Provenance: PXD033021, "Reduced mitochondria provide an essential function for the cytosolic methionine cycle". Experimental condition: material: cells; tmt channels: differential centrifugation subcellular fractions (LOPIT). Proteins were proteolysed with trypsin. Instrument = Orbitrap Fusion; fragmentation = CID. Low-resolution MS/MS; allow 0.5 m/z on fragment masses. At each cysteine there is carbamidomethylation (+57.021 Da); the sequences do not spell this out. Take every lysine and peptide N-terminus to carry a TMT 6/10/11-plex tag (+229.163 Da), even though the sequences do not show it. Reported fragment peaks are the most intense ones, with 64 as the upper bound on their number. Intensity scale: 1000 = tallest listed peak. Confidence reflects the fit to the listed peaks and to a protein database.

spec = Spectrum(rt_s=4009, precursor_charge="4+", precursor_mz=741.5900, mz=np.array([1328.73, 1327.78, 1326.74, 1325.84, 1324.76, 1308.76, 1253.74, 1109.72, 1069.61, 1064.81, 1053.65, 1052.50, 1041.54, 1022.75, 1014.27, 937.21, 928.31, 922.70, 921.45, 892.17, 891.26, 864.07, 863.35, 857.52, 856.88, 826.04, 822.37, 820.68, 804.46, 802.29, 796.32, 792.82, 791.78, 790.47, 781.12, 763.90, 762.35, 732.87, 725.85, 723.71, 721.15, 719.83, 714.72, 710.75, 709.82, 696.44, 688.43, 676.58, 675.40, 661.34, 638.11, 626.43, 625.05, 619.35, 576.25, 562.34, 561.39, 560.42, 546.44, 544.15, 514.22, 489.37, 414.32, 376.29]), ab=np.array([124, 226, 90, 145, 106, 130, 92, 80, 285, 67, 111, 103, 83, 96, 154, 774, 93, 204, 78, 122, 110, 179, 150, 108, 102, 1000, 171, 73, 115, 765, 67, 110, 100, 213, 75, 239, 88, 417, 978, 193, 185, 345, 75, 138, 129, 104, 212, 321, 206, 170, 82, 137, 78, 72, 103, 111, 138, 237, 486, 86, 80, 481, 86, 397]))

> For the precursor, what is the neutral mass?
2962.331 Da, calculated as (m/z − 1.00728) × 4.

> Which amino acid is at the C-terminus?
Residue: lysine (K).

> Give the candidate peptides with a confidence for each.
SVCPYTDGAHEHECPGM[+15.9949]DDALK
Estimated confidence: 95%

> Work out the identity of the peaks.
- 376.29: y1
- 489.37: y2
- 546.44: y8²⁺
- 560.42: y3
- 576.25: b3
- 625.05: b14³⁺
- 626.43: y9²⁺
- 675.40: y4
- 676.58: y16³⁺ or b16³⁺
- 714.72: b11-H2O²⁺
- 723.71: b11²⁺
- 790.47: y5
- 792.82: b12²⁺
- 802.29: b19³⁺
- 826.04: b20³⁺
- 856.88: b13²⁺
- 937.21: b14²⁺
- 1014.27: y16²⁺ or b16²⁺
- 1052.50: b7
- 1064.81: y17²⁺

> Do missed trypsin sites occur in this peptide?
None present.

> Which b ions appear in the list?
b3, b7, b11, b12, b13, b14, b19 and b20.

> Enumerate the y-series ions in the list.
y1, y2, y3, y4, y5, y8, y9 and y17.